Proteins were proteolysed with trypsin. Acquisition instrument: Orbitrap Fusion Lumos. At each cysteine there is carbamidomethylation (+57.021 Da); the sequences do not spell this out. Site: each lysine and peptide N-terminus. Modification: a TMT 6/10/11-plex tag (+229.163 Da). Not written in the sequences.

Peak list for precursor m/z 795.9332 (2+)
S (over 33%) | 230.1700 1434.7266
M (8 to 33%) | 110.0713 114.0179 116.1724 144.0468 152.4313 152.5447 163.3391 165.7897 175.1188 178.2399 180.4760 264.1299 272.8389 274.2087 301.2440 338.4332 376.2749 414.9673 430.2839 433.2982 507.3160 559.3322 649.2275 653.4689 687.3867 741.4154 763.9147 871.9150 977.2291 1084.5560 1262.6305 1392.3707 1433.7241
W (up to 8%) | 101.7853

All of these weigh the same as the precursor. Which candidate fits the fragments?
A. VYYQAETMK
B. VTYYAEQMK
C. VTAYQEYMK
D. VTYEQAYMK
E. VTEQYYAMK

E = VTEQYYAMK.

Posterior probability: 99%
Annotated peaks: tag ion at 230.1700 | a1 at 301.2440 | y1 at 376.2749 | b2 at 430.2839 | y2 at 507.3160 | b3 at 559.3322 | b4 at 687.3867 | y4 at 741.4154 | b7 at 1084.5560 | y8 at 1262.6305